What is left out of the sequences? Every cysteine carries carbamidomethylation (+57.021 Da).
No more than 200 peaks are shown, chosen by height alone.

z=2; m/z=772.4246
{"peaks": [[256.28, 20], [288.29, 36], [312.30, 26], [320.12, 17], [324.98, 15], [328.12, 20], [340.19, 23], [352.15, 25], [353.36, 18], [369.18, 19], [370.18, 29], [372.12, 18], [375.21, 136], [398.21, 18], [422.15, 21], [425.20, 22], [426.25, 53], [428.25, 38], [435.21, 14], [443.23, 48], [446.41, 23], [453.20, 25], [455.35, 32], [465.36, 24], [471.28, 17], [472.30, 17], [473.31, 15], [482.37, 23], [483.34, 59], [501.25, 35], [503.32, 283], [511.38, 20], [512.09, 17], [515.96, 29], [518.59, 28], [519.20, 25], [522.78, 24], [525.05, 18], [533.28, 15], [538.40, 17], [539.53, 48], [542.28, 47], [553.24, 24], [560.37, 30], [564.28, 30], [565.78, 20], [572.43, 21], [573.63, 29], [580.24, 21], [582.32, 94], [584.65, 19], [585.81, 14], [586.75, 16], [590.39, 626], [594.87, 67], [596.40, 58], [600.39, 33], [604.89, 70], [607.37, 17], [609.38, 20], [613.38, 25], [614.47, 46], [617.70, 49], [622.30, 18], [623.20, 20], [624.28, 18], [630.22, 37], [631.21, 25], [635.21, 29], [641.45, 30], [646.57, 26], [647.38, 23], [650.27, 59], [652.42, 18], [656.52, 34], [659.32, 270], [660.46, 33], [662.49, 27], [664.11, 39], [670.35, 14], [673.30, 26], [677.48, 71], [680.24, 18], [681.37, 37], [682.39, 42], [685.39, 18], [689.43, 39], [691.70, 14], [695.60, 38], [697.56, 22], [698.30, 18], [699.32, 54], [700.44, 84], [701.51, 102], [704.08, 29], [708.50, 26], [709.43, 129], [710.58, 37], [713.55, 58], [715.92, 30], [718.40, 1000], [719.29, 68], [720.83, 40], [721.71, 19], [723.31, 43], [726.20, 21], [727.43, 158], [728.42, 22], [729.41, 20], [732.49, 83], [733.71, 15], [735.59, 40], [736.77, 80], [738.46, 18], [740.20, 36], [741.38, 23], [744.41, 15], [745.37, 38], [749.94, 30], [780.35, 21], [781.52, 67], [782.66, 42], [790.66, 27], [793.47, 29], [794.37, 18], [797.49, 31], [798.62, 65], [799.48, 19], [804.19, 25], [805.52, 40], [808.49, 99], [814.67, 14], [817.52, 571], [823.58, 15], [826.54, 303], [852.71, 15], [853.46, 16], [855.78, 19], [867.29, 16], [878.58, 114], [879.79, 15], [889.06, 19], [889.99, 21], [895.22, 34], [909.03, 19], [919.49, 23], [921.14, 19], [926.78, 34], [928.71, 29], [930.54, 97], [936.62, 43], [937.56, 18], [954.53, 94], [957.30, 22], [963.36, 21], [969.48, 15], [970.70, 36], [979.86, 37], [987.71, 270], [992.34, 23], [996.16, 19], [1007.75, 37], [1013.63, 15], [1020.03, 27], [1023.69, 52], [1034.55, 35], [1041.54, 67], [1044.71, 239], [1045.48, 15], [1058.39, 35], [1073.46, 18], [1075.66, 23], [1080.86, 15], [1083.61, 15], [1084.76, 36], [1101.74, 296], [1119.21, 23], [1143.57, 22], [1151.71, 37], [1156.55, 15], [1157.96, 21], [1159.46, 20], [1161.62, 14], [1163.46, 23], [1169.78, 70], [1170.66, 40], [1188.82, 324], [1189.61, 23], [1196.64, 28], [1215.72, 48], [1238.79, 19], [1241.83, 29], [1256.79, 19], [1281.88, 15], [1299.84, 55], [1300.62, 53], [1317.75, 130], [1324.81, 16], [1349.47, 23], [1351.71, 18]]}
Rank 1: LLESGGGLVQSGASLR
How sure: 99%
Close rivals: -
Mods: none
Calculated monoisotopic mass: 1542.8366 Da
Precursor mass error: -1.2 ppm
Explained intensity: 55%
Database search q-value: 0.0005
Source protein: Ig-like domain-containing protein (A0ABK0LJD4)
Position in protein: 4-19
Neutral mass: 1542.835 Da
Order taken from the database: L15-R16
Annotated peaks: 288.29 = y2 | 375.21 = y3 | 446.41 = y4 | 503.32 = y5 | 590.39 = y6 | 718.40 = y7 | 817.52 = y8 | 930.54 = y9 | 987.71 = y10 | 1044.71 = y11 | 1101.74 = y12 | 1188.82 = y13 | 1317.75 = y14 | 659.32 = y14^2+ | 443.23 = b4 | 614.47 = b7 | 727.43 = b8 | 826.54 = b9 | 954.53 = b10 | 1041.54 = b11 | 1169.78 = b13 | 700.44 = y7-H2O | 701.51 = y7-NH3 | 482.37 = b5-H2O | 596.40 = b7-H2O | 709.43 = b8-H2O | 808.49 = b9-H2O | 936.62 = b10-H2O | 1023.69 = b11-H2O | 1151.71 = b13-H2O | 710.58 = b8-H2O isotope | 719.29 = y7 isotope | 728.42 = b8 isotope

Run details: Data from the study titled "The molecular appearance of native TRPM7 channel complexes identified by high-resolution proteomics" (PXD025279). Proteolysis: trypsin. The instrument used was LTQ Orbitrap Elite. MS2 resolution: low (0.5 m/z tolerance).